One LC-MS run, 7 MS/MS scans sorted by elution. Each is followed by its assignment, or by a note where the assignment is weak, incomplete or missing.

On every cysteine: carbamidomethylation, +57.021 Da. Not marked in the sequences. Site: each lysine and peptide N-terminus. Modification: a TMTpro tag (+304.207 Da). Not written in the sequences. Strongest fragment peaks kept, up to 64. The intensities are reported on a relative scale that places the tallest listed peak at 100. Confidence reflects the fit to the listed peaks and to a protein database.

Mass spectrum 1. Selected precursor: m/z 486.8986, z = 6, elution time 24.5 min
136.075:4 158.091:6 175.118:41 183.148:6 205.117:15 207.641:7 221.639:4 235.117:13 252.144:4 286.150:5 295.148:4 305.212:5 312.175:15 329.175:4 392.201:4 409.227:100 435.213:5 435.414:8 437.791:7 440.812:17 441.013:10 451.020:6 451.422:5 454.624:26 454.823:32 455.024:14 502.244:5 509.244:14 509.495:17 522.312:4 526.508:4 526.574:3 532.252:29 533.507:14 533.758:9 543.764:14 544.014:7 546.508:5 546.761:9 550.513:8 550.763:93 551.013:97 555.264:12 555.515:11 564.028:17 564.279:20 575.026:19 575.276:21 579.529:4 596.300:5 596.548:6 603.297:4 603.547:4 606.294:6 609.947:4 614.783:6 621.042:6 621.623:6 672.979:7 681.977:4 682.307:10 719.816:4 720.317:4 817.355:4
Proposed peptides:
* HSGRDDTSRYDERPGPS(ph)PLPHR (40%)
* HS(ph)GRDDTSRYDERPGPSPLPHR (25%)
* HSGRDDTS(ph)RYDERPGPSPLPHR (15%)
* HSGRDDT(ph)SRYDERPGPSPLPHR (5%)
Localization is not certain.
Peak labels for the first candidate:
136.075 4 imm Y
158.091 6 y1-NH3+
175.118 41 y1+
183.148 6 unknown
205.117 15 y3++
207.641 7 unknown
221.639 4 b1++
235.117 13 unknown
252.144 4 unknown
286.150 5 unknown
295.148 4 y2-NH3+
305.212 5 intact tag
312.175 15 y2+
329.175 4 unknown
392.201 4 y3-NH3+
409.227 100 y3+
435.213 5 unknown
435.414 8 unknown
437.791 7 unknown
440.812 17 unknown
441.013 10 unknown
451.020 6 unknown
451.422 5 unknown
454.624 26 unknown
454.823 32 unknown
455.024 14 unknown
502.244 5 unknown
509.244 14 unknown
509.495 17 unknown
522.312 4 y4+
526.508 4 unknown
526.574 3 unknown
532.252 29 b11+++
533.507 14 unknown
533.758 9 unknown
543.764 14 unknown
544.014 7 unknown
546.508 5 unknown
546.761 9 unknown
550.513 8 unknown
550.763 93 unknown
551.013 97 unknown
555.264 12 unknown
555.515 11 unknown
564.028 17 unknown
564.279 20 unknown
575.026 19 unknown
575.276 21 unknown
579.529 4 unknown
596.300 5 unknown
596.548 6 unknown
603.297 4 unknown
603.547 4 unknown
606.294 6 unknown
609.947 4 unknown
614.783 6 unknown
621.042 6 unknown
621.623 6 unknown
672.979 7 unknown
681.977 4 unknown
682.307 10 unknown
719.816 4 unknown
720.317 4 unknown
817.355 4 unknown

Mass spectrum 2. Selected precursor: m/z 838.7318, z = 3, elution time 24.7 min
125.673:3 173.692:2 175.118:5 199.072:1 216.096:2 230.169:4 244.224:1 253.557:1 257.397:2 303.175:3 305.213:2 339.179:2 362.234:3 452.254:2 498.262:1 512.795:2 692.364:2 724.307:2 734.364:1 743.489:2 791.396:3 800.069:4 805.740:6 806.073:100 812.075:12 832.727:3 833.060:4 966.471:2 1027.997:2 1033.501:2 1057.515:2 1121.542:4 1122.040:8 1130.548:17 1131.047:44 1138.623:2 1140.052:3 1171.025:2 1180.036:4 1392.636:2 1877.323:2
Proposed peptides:
* GSGGGGGGGGQGSTNYGKS(ph)QR (90%)
Monoisotopic mass: 2513.1905 Da
Mass error: -6.7 ppm
Order not fixed by the main ion series: S2-G7, G9-Q11, G12-N15, Y16-S19
Peak labels:
125.673 3 unknown
173.692 2 unknown
175.118 5 y1+
199.072 1 unknown
216.096 2 internal-TN
230.169 4 unknown
244.224 1 unknown
253.557 1 unknown
257.397 2 unknown
303.175 3 y2+
305.213 2 intact tag
339.179 2 unknown
362.234 3 b1+
452.254 2 unknown
498.262 1 unknown
512.795 2 y6-H3PO4++
692.364 2 y10-H3PO4++
724.307 2 unknown
734.364 1 b7+
743.489 2 unknown
791.396 3 b8+
800.069 4 unknown
805.740 6 unknown
806.073 100 precursor-H3PO4+++
812.075 12 unknown
832.727 3 precursor-H2O+++
833.060 4 precursor-NH3+++
966.471 2 unknown
1027.997 2 y20-H3PO4++
1033.501 2 b11+
1057.515 2 b19-H3PO4++
1121.542 4 b20-H3PO4++
1122.040 8 b20-H3PO4++ isotope
1130.548 17 unknown
1131.047 44 unknown
1138.623 2 y7-H3PO4+
1140.052 3 unknown
1171.025 2 unknown
1180.036 4 unknown
1392.636 2 b15+
1877.323 2 unknown

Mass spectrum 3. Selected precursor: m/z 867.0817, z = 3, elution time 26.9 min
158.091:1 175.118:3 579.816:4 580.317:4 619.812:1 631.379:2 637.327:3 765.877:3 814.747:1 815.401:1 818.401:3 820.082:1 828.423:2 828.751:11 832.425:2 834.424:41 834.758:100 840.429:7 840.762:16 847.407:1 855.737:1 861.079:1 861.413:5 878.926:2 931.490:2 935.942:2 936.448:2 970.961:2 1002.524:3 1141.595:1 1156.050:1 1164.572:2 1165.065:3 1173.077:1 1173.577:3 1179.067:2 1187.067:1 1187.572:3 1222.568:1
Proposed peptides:
* TRS(ph)NPEGAEDRAVGAQASVGSR (65%)
* T(ph)RSNPEGAEDRAVGAQASVGSR (25%)
Localization is not certain.
Peak labels for the first candidate:
158.091 1 y1-NH3+
175.118 3 y1+
579.816 4 y12++
580.317 4 y12++ isotope
619.812 1 unknown
631.379 2 b3-H3PO4+
637.327 3 y13++
765.877 3 y16++
814.747 1 unknown
815.401 1 y9-NH3+
818.401 3 unknown
820.082 1 unknown
828.423 2 unknown
828.751 11 unknown
832.425 2 y9+
834.424 41 precursor-H3PO4+++
834.758 100 precursor-H3PO4+++ isotope
840.429 7 unknown
840.762 16 unknown
847.407 1 unknown
855.737 1 unknown
861.079 1 precursor-H2O+++
861.413 5 precursor-NH3+++
878.926 2 y18++
931.490 2 y10+
935.942 2 y19++
936.448 2 y19++ isotope
970.961 2 unknown
1002.524 3 y11+
1141.595 1 y12-NH3+
1156.050 1 unknown
1164.572 2 unknown
1165.065 3 unknown
1173.077 1 unknown
1173.577 3 unknown
1179.067 2 unknown
1187.067 1 unknown
1187.572 3 unknown
1222.568 1 unknown

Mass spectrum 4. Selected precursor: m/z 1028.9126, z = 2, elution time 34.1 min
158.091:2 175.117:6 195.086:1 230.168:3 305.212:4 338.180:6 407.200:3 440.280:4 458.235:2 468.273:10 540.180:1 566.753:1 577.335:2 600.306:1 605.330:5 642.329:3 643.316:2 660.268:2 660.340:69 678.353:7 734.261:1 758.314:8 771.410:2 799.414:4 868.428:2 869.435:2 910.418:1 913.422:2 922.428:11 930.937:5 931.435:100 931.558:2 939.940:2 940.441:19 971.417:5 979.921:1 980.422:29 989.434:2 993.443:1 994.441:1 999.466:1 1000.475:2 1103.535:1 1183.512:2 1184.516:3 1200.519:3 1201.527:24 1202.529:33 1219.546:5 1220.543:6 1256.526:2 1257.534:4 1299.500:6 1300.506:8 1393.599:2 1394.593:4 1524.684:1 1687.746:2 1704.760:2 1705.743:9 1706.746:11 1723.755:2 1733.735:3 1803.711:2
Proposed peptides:
* YHGHS(ph)MSDPGVS(ph)YR (98%)
Monoisotopic mass: 2055.8236 Da
Mass error: -6.3 ppm
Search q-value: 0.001
Order not fixed by the main ion series: G3-H4, S5-D8, P9-S12
Peak labels:
158.091 2 y1-NH3+
175.117 6 y1+
195.086 1 unknown
230.168 3 unknown
305.212 4 intact tag
338.180 6 y2+
407.200 3 y3-H3PO4+
440.280 4 a1+
458.235 2 unknown
468.273 10 b1+
540.180 1 unknown
566.753 1 unknown
577.335 2 a2+
600.306 1 unknown
605.330 5 b2+
642.329 3 unknown
643.316 2 unknown
660.268 2 unknown
660.340 69 y6-H3PO4+
678.353 7 unknown
734.261 1 unknown
758.314 8 y6+
771.410 2 a4+
799.414 4 b4+
868.428 2 b5-H3PO4+
869.435 2 unknown
910.418 1 unknown
913.422 2 unknown
922.428 11 unknown
930.937 5 unknown
931.435 100 unknown
931.558 2 unknown
939.940 2 unknown
940.441 19 unknown
971.417 5 unknown
979.921 1 precursor-H3PO4++
980.422 29 unknown
989.434 2 unknown
993.443 1 y9-H3PO4+
994.441 1 y9-H3PO4+ isotope
999.466 1 b6-H3PO4+
1000.475 2 b6-H3PO4+ isotope
1103.535 1 unknown
1183.512 2 unknown
1184.516 3 unknown
1200.519 3 unknown
1201.527 24 b8-H3PO4+
1202.529 33 b8-H3PO4+ isotope
1219.546 5 unknown
1220.543 6 unknown
1256.526 2 unknown
1257.534 4 unknown
1299.500 6 b8+
1300.506 8 b8+ isotope
1393.599 2 unknown
1394.593 4 unknown
1524.684 1 unknown
1687.746 2 unknown
1704.760 2 unknown
1705.743 9 unknown
1706.746 11 unknown
1723.755 2 unknown
1733.735 3 unknown
1803.711 2 unknown

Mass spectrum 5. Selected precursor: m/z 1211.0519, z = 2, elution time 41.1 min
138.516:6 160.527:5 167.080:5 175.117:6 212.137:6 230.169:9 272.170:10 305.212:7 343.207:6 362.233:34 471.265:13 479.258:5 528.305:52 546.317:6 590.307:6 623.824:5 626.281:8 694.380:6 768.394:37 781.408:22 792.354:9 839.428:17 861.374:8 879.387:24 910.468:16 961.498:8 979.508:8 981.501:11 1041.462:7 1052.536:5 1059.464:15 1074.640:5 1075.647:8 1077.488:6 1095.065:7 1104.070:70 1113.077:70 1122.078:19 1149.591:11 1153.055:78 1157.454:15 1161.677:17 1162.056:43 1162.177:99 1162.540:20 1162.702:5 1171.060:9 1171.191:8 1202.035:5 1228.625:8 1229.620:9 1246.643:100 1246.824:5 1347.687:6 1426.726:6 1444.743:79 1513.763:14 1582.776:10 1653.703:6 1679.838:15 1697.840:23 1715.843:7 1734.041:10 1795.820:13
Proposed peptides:
* GPS(ph)PSS(ph)PTPPAAAAPAEQAPR (90%)
* GPS(ph)PS(ph)SPTPPAAAAPAEQAPR (5%)
Localization is not certain.
Monoisotopic mass: 2420.1099 Da
Mass error: -8.5 ppm
Order not fixed by the main ion series: P2-S3, P4-S6, P15-E17
Peak labels for the first candidate:
138.516 6 unknown
160.527 5 unknown
167.080 5 unknown
175.117 6 y1+
212.137 6 unknown
230.169 9 unknown
272.170 10 y2+
305.212 7 intact tag
343.207 6 y3+
362.233 34 b1+
471.265 13 y4+
479.258 5 internal-PPAAAA
528.305 52 b3-H3PO4+
546.317 6 unknown
590.307 6 unknown
623.824 5 y13++
626.281 8 b3+
694.380 6 unknown
768.394 37 y7+
781.408 22 unknown
792.354 9 b5-H2O+
839.428 17 y8+
861.374 8 unknown
879.387 24 b6-H3PO4+
910.468 16 y9+
961.498 8 unknown
979.508 8 unknown
981.501 11 y10+
1041.462 7 unknown
1052.536 5 y11+
1059.464 15 unknown
1074.640 5 unknown
1075.647 8 unknown
1077.488 6 b8-H3PO4+
1095.065 7 unknown
1104.070 70 unknown
1113.077 70 unknown
1122.078 19 unknown
1149.591 11 y12+
1153.055 78 unknown
1157.454 15 b8-H2O+
1161.677 17 unknown
1162.056 43 precursor-H3PO4++
1162.177 99 unknown
1162.540 20 unknown
1162.702 5 unknown
1171.060 9 unknown
1171.191 8 unknown
1202.035 5 precursor-H2O++
1228.625 8 y13-H2O+
1229.620 9 y13-NH3+
1246.643 100 y13+
1246.824 5 unknown
1347.687 6 y14+
1426.726 6 y15-H2O+
1444.743 79 y15+
1513.763 14 y16-H3PO4+
1582.776 10 unknown
1653.703 6 b14+
1679.838 15 unknown
1697.840 23 y18-H3PO4+
1715.843 7 unknown
1734.041 10 unknown
1795.820 13 y18+

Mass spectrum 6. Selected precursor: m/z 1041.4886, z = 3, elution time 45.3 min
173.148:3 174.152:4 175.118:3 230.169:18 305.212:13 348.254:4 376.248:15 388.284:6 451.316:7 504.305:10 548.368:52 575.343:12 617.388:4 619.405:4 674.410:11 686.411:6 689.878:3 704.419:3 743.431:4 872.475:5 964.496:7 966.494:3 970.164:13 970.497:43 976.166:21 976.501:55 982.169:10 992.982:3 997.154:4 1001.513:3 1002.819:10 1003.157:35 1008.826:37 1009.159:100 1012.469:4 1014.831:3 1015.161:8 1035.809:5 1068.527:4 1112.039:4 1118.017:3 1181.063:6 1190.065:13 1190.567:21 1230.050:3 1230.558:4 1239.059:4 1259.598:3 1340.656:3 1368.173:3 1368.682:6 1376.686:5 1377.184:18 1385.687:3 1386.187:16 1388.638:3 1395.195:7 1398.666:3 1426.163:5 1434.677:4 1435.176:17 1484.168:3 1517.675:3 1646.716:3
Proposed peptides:
* AQAVS(ph)EEEEEEEGKSSS(ph)PK (90%)
* AQAVS(ph)EEEEEEEGKSS(ph)SPK (10%)
Localization is not certain.
Monoisotopic mass: 3121.4563 Da
Mass error: -3.9 ppm
Order not fixed by the main ion series: S5-E12, G13-S17
Peak labels for the first candidate:
173.148 3 unknown
174.152 4 unknown
175.118 3 unknown
230.169 18 unknown
305.212 13 intact tag
348.254 4 a1+
376.248 15 b1+
388.284 6 unknown
451.316 7 y1+
504.305 10 b2+
548.368 52 y2+
575.343 12 b3+
617.388 4 y3-H3PO4+
619.405 4 unknown
674.410 11 b4+
686.411 6 unknown
689.878 3 y7++
704.419 3 y4-H3PO4+
743.431 4 b5-H3PO4+
872.475 5 b6-H3PO4+
964.496 7 unknown
966.494 3 unknown
970.164 13 unknown
970.497 43 unknown
976.166 21 unknown
976.501 55 unknown
982.169 10 unknown
992.982 3 unknown
997.154 4 unknown
1001.513 3 b7-H3PO4+
1002.819 10 unknown
1003.157 35 unknown
1008.826 37 precursor-H3PO4+++
1009.159 100 precursor-H3PO4+++ isotope
1012.469 4 unknown
1014.831 3 unknown
1015.161 8 unknown
1035.809 5 precursor-NH3+++
1068.527 4 b14-H3PO4++
1112.039 4 b15-H3PO4++
1118.017 3 unknown
1181.063 6 unknown
1190.065 13 unknown
1190.567 21 unknown
1230.050 3 unknown
1230.558 4 unknown
1239.059 4 b17-H3PO4++
1259.598 3 b9-H3PO4+
1340.656 3 unknown
1368.173 3 unknown
1368.682 6 unknown
1376.686 5 unknown
1377.184 18 unknown
1385.687 3 unknown
1386.187 16 unknown
1388.638 3 b10-H3PO4+
1395.195 7 unknown
1398.666 3 unknown
1426.163 5 unknown
1434.677 4 unknown
1435.176 17 unknown
1484.168 3 unknown
1517.675 3 b11-H3PO4+
1646.716 3 b12-H3PO4+

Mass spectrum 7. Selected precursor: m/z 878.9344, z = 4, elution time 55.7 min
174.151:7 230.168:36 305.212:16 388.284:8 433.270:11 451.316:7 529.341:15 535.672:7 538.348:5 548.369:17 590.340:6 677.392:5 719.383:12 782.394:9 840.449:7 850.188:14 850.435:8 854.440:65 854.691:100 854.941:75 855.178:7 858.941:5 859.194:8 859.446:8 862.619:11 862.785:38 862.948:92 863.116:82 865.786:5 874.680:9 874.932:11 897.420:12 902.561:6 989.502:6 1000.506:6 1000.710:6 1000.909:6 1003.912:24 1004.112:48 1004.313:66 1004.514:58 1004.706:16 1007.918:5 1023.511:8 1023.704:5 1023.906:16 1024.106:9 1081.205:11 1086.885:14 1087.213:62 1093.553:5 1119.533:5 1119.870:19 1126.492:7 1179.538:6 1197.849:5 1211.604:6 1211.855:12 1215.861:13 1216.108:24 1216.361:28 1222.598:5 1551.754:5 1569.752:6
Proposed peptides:
* QSFDDNDS(ph)EELEDKDSKSK (85%)
Monoisotopic mass: 3511.7350 Da
Mass error: -7.5 ppm
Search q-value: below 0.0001
Order not fixed by the main ion series: S2-D4, N6-D7, S8-D13, K14-D15, S16-K17
Peak labels:
174.151 7 unknown
230.168 36 unknown
305.212 16 intact tag
388.284 8 unknown
433.270 11 b1+
451.316 7 y1+
529.341 15 y4++
535.672 7 y6+++
538.348 5 y2+
548.369 17 unknown
590.340 6 unknown
677.392 5 unknown
719.383 12 unknown
782.394 9 b4+
840.449 7 unknown
850.188 14 unknown
850.435 8 unknown
854.440 65 precursor-H3PO4++++
854.691 100 precursor-H3PO4++++ isotope
854.941 75 precursor-H3PO4++++ 2nd isotope
855.178 7 unknown
858.941 5 unknown
859.194 8 unknown
859.446 8 unknown
862.619 11 unknown
862.785 38 unknown
862.948 92 unknown
863.116 82 unknown
865.786 5 unknown
874.680 9 precursor-NH3++++
874.932 11 precursor-NH3++++ isotope
897.420 12 b5+
902.561 6 unknown
989.502 6 unknown
1000.506 6 unknown
1000.710 6 unknown
1000.909 6 unknown
1003.912 24 unknown
1004.112 48 unknown
1004.313 66 unknown
1004.514 58 unknown
1004.706 16 unknown
1007.918 5 unknown
1023.511 8 unknown
1023.704 5 unknown
1023.906 16 unknown
1024.106 9 unknown
1081.205 11 unknown
1086.885 14 unknown
1087.213 62 unknown
1093.553 5 unknown
1119.533 5 unknown
1119.870 19 unknown
1126.492 7 b7+
1179.538 6 b15-H3PO4++
1197.849 5 unknown
1211.604 6 unknown
1211.855 12 unknown
1215.861 13 unknown
1216.108 24 unknown
1216.361 28 unknown
1222.598 5 unknown
1551.754 5 unknown
1569.752 6 unknown

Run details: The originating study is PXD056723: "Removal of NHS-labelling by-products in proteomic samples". Species in the dataset: Homo sapiens and Bos taurus. The protease here was trypsin. Note that the data were acquired on Orbitrap Ascend with HCD fragmentation.